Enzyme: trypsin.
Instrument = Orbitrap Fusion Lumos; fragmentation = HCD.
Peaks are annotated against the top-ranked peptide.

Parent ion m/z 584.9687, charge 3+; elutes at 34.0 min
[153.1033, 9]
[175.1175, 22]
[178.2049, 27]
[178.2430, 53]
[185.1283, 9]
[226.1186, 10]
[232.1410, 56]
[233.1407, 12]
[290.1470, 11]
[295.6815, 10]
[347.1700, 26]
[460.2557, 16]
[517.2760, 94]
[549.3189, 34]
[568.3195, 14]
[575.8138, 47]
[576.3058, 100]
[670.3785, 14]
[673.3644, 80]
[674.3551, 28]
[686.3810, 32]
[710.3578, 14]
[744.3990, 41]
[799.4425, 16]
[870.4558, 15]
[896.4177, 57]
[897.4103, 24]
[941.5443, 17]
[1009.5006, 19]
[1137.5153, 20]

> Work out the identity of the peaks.
m/z 175.1175: y1
m/z 232.1410: y2
m/z 347.1700: y3
m/z 460.2557: y4
m/z 517.2760: y5
m/z 673.3644: y7
m/z 744.3990: y8
m/z 185.1283: b2
m/z 710.3578: b7
m/z 896.4177: b9
m/z 1009.5006: b10
m/z 226.1186: internal PQ

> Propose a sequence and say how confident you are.
LANDPQAGELAGVGLN(deam)GR
Estimated probability: 0.99
Also possible: n/a

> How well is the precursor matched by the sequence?
Since the calculated m/z is 584.9674, the error works out to +2.3 ppm.